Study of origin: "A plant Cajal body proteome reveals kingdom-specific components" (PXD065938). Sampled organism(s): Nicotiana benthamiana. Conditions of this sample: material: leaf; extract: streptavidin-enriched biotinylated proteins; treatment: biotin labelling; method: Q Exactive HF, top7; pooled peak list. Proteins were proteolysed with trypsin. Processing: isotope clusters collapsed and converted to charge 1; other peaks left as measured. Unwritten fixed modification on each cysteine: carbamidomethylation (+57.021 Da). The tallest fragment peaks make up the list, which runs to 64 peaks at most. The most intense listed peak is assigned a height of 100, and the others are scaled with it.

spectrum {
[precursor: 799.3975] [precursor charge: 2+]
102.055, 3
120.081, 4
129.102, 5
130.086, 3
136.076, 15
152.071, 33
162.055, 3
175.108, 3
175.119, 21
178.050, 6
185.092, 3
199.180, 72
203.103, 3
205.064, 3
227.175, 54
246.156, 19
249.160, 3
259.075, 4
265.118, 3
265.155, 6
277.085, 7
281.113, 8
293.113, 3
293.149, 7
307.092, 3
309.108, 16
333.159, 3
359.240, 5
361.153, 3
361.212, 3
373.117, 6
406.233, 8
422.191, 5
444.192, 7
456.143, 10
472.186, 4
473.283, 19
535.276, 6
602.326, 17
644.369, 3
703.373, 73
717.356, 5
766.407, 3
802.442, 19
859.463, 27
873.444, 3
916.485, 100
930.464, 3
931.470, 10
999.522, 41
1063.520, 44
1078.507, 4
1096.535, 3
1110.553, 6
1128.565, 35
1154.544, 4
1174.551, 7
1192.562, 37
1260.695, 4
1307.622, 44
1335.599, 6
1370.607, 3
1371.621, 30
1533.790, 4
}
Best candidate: ILYEM[Dioxidation]GGVTENIAR (90%)
PTMs: dioxidation on M5
Molecular formula: C68H112N18O24S
Precursor mass error: -0.8 ppm
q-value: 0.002
Source protein: Large ribosomal subunit protein uL16c (rpl16, Q3C1L8)
Measured neutral mass: 1596.780 Da
Order taken from the database: Y3-M5
Annotated peaks: 102.055: immonium E, 136.076: immonium Y, 175.119: y(1), 199.180: a(2), 227.175: b(2), 246.156: y(2), 265.118: int. YE-CO, 293.113: int. YE, 359.240: y(3), 456.143: int. YEM[Dioxidation], 473.283: y(4), 602.326: y(5), 703.373: y(6), 802.442: y(7), 859.463: y(8), 916.485: y(9), 1371.621: y(12)